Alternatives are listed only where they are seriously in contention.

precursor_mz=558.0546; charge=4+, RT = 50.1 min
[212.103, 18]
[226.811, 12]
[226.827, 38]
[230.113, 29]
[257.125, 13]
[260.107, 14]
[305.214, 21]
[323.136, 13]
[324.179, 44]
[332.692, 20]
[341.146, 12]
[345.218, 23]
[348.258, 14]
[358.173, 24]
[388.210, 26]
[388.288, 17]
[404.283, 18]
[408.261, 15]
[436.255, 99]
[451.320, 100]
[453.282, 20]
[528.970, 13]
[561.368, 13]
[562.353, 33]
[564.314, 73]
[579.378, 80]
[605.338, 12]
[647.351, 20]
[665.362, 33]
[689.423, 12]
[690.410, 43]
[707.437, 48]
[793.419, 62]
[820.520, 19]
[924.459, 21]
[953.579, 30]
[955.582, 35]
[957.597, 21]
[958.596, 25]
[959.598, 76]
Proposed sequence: (+304.21)-MQTQMQTQQIQQK(+304.21) [0.99]
Modifications: a TMTpro tag on the N-terminus and a TMTpro tag on K13; Mass error: -0.4 ppm; Matched intensity: 63%; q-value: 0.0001; Stretches of unproven order: Q6-Q9
Peak labels: 451.320 is y1 | 579.378 is y2 | 707.437 is y3 | 820.520 is y4 | 436.255 is b1 | 564.314 is b2 | 665.362 is b3 | 793.419 is b4 | 924.459 is b5 | 561.368 is y2-18 | 562.353 is y2-17 | 689.423 is y3-18 | 690.410 is y3-17 | 647.351 is b3-18 | 408.261 is a1 | 212.103 is int. QT-18 | 230.113 is int. QT | 257.125 is int. QQ | 260.107 is int. QM | 358.173 is int. QTQ | 305.214 is tag ion

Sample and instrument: Digestion enzyme: trypsin. The experiment used Orbitrap Fusion Lumos as its mass spectrometer.